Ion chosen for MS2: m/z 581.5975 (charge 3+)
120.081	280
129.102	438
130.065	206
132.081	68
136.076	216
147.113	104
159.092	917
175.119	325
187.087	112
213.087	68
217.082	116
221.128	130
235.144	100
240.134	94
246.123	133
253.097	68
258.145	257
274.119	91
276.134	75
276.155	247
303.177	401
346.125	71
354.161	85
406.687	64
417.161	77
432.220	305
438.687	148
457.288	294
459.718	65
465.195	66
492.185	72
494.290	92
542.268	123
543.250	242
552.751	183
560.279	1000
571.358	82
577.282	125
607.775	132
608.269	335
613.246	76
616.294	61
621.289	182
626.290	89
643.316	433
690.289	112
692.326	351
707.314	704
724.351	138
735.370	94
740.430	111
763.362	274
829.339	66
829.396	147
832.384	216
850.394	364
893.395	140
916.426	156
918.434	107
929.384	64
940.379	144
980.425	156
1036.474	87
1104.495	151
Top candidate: KFSEEAASWM[+15.9949]QEQR - near certain, 99%
Formula: C74H111N21O26S
Monoisotopic mass: 1741.7730 Da
Intensity explained: 65%
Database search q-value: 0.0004
Protein: Chaperone SurA (surA, P0ABZ8)
Order not fixed by the main ion series: K1-E5
Peak annotations:
120.081	280 (imm(F))
129.102	438 (?)
130.065	206 (?)
132.081	68 (?)
136.076	216 (?)
147.113	104 (?)
159.092	917 (imm(W))
175.119	325 (y(1))
187.087	112 (?)
213.087	68 (?)
217.082	116 (internal SE)
221.128	130 (?)
235.144	100 (?)
240.134	94 (?)
246.123	133 (internal SW-CO)
253.097	68 (?)
258.145	257 (?)
274.119	91 (internal SW)
276.134	75 (?)
276.155	247 (?)
303.177	401 (y(2))
346.125	71 (internal SEE)
354.161	85 (y(5)++)
406.687	64 (?)
417.161	77 (internal SEEA)
432.220	305 (y(3))
438.687	148 (y(6)-NH3++)
457.288	294 (?)
459.718	65 (?)
465.195	66 (?)
492.185	72 (?)
494.290	92 (?)
542.268	123 (y(4)-H2O)
543.250	242 (y(4)-NH3)
552.751	183 (y(9)-H2O++)
560.279	1000 (y(4))
571.358	82 (?)
577.282	125 (?)
607.775	132 (?)
608.269	335 (?)
613.246	76 (?)
616.294	61 (?)
621.289	182 (b(5))
626.290	89 (?)
643.316	433 (y(5)-CH4SO)
690.289	112 (y(5)-NH3)
692.326	351 (b(6))
707.314	704 (y(5))
724.351	138 (?)
735.370	94 (a(7))
740.430	111 (?)
763.362	274 (b(7))
829.339	66 (?)
829.396	147 (y(6)-CH4SO)
832.384	216 (b(8)-H2O)
850.394	364 (b(8))
893.395	140 (y(6))
916.426	156 (y(7)-CH4SO)
918.434	107 (?)
929.384	64 (?)
940.379	144 (?)
980.425	156 (y(7))
1036.474	87 (b(9))
1104.495	151 (y(9)-H2O)

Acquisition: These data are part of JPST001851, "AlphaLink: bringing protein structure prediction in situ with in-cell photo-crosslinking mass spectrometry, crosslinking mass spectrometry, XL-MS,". Taxon: Escherichia coli. Protein cleavage by trypsin. Note that the instrument was Orbitrap Fusion Lumos.